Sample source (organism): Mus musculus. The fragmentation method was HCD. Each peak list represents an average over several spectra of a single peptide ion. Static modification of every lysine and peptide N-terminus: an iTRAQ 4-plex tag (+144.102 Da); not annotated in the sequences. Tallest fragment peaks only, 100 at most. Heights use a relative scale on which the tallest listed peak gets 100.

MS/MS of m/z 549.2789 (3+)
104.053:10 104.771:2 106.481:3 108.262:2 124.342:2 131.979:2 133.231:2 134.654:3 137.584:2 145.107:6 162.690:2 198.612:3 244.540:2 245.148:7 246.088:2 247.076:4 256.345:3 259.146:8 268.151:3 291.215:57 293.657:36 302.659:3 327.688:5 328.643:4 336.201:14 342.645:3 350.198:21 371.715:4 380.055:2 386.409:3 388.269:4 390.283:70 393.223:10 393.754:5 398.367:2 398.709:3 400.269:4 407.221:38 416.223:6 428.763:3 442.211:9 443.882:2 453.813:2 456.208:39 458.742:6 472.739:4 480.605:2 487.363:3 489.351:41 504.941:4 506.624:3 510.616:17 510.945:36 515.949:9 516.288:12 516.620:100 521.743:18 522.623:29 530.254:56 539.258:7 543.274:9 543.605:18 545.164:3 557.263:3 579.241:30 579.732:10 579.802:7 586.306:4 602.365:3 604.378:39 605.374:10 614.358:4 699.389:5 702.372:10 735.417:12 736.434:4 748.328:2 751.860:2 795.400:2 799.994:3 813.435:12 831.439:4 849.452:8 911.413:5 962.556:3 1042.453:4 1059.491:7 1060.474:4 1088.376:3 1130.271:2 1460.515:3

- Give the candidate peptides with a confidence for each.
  {"SRES[Phospho]LNMDVVK": 0.95}

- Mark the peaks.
  516.62 = parent-H3PO4(3+), 390.28 = y2, 291.22 = y1, 530.25 = b8-H3PO4(2+), 489.35 = y3, 456.21 = b6(2+), 604.38 = y4, 407.22 = b6-H3PO4(2+), 293.66 = b4-H3PO4(2+), 579.24 = b8(2+), 350.20 = b5-H3PO4(2+), 543.61 = parent-NH3(3+), 735.42 = y5, 516.29 = y8-H3PO4(2+), 813.44 = b6-H3PO4, 104.05 = imm. M, 605.37 = y4 M+1, 543.27 = parent-H2O(3+), 259.15 = b3(2+), 1059.49 = b8-H3PO4, 145.11 = cleaved tag, 911.41 = b6, 699.39 = b5-H3PO4, 247.08 = internal MD, 472.74 = b7-H3PO4(2+), 586.31 = b4-H3PO4, 1042.45 = b7, 342.65 = b4(2+), 246.09 = internal NM

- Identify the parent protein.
  Kinesin light chain 1 (Klc1, O88447), residues 520 to 530.

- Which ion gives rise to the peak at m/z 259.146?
  The identity of the m/z 259.146 peak is b3(2+): the first 3 residues (SRE), charge 2+.

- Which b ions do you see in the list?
  b3, b4, b6, b7 and b8.

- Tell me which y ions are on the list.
  y1, y2, y3, y4 and y5.